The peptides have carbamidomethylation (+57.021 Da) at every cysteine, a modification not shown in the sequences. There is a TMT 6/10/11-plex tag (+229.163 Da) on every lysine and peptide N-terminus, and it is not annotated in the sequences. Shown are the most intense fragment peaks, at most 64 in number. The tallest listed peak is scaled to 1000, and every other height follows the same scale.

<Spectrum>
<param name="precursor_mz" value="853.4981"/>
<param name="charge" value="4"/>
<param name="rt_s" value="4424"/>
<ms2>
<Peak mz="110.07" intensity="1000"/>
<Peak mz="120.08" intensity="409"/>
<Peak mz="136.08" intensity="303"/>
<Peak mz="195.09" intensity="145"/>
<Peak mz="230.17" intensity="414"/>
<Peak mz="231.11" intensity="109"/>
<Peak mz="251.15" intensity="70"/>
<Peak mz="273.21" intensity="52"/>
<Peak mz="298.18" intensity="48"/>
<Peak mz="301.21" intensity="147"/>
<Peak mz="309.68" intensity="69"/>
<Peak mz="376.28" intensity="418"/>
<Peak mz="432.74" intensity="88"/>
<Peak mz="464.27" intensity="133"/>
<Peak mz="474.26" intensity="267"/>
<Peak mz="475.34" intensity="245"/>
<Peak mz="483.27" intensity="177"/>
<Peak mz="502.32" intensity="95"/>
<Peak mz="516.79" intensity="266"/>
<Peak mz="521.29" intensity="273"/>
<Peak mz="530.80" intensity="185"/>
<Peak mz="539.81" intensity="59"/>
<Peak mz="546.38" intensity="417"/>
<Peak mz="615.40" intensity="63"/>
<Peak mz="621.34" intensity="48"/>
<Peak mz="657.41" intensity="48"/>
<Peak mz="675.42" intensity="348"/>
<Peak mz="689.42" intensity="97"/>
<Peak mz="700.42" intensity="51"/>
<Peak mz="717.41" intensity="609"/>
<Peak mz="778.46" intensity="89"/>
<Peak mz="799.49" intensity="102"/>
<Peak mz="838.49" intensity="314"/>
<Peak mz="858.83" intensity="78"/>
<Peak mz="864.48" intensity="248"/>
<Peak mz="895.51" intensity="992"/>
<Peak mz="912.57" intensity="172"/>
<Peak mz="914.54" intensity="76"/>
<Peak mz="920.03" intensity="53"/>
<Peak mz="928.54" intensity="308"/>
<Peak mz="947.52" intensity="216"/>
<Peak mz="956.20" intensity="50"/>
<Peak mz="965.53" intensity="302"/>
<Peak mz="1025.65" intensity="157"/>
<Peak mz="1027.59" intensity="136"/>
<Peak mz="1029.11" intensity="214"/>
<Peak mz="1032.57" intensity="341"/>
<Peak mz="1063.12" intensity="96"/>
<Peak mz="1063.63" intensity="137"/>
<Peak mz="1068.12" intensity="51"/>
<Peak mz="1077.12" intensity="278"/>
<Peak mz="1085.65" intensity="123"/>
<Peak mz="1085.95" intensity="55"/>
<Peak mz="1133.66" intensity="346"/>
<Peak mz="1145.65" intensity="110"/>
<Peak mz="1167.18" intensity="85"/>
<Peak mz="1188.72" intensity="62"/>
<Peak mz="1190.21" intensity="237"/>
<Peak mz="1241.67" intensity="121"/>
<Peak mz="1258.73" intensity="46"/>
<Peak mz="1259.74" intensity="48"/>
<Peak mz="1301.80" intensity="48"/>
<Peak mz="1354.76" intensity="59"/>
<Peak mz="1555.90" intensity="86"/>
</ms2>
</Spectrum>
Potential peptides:
#1 AYGPVFTLYLGSKPTVILHGYEAVK - 0.99
Modifications: only the fixed ones | Chemical formula: C155[13C]12H259N32[15N]3O40 | Share of listed intensity explained: 83%
Ion assignments:
376.28	y1 +K
475.34	y2 +V
546.38	y3 +A
675.42	y4 +E
838.49	y5 +Y
895.51	y6 +G
1032.57	y7 +H
516.79	y7(2+)
1145.65	y8 +L
1258.73	y9 +I
1555.90	y12 +PTV
778.46	y12(2+)
1029.11	y15(2+) +GSK
1085.65	y16(2+) +L
1167.18	y17(2+) +Y
301.21	b1 +A
464.27	b2 +Y
521.29	b3 +G
717.41	b5 +PV
864.48	b6 +F
965.53	b7 +T
1241.67	b9 +LY
1354.76	b10 +L
928.54	b13(2+) +GSK
1027.59	b15(2+) +PT
1077.12	b16(2+) +V
1133.66	b17(2+) +I
1190.21	b18(2+) +L
657.41	y4-H2O
947.52	b7-H2O
920.03	b13-NH3(2+)
1068.12	b16-H2O(2+)
273.21	a1
689.42	a5
195.09	HG internal
251.15	LH internal
298.18	PTV internal
502.32	GSK internal
615.40	LGSK internal
110.07	H immonium
120.08	F immonium
136.08	Y immonium
230.17	tag ion
1259.74	y9+i

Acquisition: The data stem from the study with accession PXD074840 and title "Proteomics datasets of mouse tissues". The sample material stems from Mus musculus. Conditions of this sample: strain: C57BL/6N; sex: male and female mixed in TMT set. The sample was digested using trypsin. Setup: Orbitrap Exploris 240, HCD.